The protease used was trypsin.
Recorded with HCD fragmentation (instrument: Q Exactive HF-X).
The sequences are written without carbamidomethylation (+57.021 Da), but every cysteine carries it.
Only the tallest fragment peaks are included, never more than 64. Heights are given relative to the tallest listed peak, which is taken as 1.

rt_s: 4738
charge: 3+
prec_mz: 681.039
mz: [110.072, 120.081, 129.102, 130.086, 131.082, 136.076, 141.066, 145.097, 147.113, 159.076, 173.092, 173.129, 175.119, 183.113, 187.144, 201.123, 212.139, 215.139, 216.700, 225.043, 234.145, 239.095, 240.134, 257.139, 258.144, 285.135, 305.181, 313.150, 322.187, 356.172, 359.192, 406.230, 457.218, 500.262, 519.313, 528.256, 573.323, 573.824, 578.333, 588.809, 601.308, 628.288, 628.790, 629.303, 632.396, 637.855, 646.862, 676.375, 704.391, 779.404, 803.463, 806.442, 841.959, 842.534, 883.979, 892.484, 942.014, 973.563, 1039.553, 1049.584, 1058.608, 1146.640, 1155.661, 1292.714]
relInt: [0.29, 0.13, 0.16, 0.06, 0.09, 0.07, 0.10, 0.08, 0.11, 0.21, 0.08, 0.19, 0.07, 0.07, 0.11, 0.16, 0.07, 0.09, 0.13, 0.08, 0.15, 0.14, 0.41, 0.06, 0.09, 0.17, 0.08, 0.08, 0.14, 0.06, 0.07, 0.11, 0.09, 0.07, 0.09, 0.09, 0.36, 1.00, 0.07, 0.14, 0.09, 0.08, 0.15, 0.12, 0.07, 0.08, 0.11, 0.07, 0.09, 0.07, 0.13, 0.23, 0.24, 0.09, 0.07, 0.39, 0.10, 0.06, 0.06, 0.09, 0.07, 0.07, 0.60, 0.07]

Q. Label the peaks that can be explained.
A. y11 (1155.661), b3-H2O (240.134), y17^2+ (892.484), imm H (110.072), y16^2+ (841.959), y15^2+ (806.442), b2 (159.076), internal TV-CO (173.129), internal FH (285.135), internal TV (201.123), y1-H2O (129.102), y2 (234.145), imm F (120.081), y4 (406.230), internal LT-CO (187.144), y1 (147.113), y12^2+ (646.862), b2-H2O (141.066), y18^2+ (942.014), internal TAFH (457.218), a2 (131.082), y5 (519.313), internal LT (215.139), b3 (258.144), y8 (842.534), internal TA (173.092), internal TA-CO (145.097), y3 (305.181), y12-H2O^2+ (637.855), y11^2+ (578.333), b4 (359.192), y6 (632.396), y12 (1292.714), internal TV-H2O (183.113), y10 (1058.608), internal AFH (356.172), y1-NH3 (130.086), internal FH-CO (257.139)

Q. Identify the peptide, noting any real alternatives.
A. GTVTATAFHPSEPIILTASK
Assignment confidence: 99%

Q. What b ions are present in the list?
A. b2, b3 and b4.